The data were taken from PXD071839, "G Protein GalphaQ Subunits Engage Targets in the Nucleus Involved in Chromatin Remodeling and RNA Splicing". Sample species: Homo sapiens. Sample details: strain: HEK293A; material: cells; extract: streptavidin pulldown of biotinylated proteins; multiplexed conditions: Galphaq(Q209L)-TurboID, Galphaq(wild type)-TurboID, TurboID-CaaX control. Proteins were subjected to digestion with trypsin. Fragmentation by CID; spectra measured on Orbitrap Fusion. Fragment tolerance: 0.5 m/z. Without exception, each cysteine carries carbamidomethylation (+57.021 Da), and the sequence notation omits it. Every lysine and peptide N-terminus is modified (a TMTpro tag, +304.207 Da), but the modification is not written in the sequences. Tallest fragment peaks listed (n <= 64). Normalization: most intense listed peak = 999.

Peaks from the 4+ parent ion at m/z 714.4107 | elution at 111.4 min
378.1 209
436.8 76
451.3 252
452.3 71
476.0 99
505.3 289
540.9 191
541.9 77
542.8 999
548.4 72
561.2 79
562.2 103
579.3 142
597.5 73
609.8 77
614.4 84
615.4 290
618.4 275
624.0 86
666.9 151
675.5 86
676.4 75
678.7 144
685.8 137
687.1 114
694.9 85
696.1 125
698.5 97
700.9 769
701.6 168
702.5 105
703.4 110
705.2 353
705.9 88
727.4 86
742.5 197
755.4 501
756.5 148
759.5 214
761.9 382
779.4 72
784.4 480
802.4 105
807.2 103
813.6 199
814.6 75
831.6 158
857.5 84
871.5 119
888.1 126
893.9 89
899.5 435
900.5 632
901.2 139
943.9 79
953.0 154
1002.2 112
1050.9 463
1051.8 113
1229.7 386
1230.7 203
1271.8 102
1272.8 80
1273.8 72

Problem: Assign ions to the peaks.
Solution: y1 (451.3), y1+i (452.3), b2 (505.3), b7^2 (540.9), b9^3 (542.8), y2 (579.3), b8^2 (597.5), y7^2 (615.4), b3 (618.4), y12^3 (700.9), b13^3 (705.2), a4 (727.4), y3 (742.5), b4 (755.4), b4+i (756.5), y14^3 (784.4), b9^2 (813.6), y8^2 (831.6), y4 (857.5), y9^2 (888.1), y10^2 (953.0), y11^2 (1002.2), y12^2 (1050.9), y7 (1229.7), y7+i (1230.7)

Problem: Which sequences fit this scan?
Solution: AELHPVELKPFQDYQK (0.99)